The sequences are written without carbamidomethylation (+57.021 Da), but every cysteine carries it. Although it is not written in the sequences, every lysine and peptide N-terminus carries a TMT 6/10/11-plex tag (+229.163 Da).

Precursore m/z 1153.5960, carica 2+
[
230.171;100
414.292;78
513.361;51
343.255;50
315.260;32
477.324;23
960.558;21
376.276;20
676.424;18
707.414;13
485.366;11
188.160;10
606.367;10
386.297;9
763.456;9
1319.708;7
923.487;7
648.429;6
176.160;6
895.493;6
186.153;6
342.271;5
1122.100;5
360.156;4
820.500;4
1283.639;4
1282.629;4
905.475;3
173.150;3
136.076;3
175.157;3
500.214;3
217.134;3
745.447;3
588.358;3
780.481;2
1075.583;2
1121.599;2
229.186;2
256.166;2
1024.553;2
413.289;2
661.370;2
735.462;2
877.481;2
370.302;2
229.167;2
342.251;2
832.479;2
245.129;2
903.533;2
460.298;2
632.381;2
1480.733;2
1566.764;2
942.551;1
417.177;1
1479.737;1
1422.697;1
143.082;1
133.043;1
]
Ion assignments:
y1+ 376.276
y2+ 477.324
y3+ 606.367
y4+ 707.414
y5+ 820.500
y7+ 1024.553
b1+ 343.255
b2+ 414.292
b3+ 513.361
b4+ 676.424
b5+ 763.456
b6+ 923.487
b9+ 1282.629
y2-NH3+ 460.298
y3-H2O+ 588.358
y6-CH4SO+ 903.533
y7-CH4SO+ 960.558
y8-CH4SO+ 1075.583
y10-CH4SO+ 1319.708
y11-CH4SO+ 1479.737
y12-CH4SO+ 1566.764
b5-H2O+ 745.447
b6-H2O+ 905.475
b11-CH4SO+ 1422.697
a1+ 315.260
a2+ 386.297
a3+ 485.366
a4+ 648.429
a5+ 735.462
a6+ 895.493
parent-CH4SO++ 1121.599
PF-CO internal 217.134
PF internal 245.129
PFD internal 360.156
PFDG internal 417.177
imm(C(cam)) 133.043
imm(Y) 136.076
tag ion 230.171
parent-CH4SO++ isotope 1122.100
b9+ isotope 1283.639
y11-CH4SO+ isotope 1480.733
Candidates:
  IAVYSCPFDGM[Oxidation]ITETK: 0.99
Mods: oxidation on M11
Molecular formula: C97[13C]8H166N20[15N]2O31S2
Theoretical neutral mass: 2305.1740 Da
Explained intensity: 90%

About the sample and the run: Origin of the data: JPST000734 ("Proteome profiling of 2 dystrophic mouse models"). The specimen is from Mus musculus. Experimental condition: strain: C57BL/6 background; material: tibialis anterior muscle; health: mixed: healthy and Duchenne muscular dystrophy models; time: 16 weeks of age; multiplexed genotypes: wild type, mdx, mdx52 (3 mice each); fraction: IEF fraction 43. Enzymatic digestion was performed using trypsin. Measured on Q Exactive (HCD).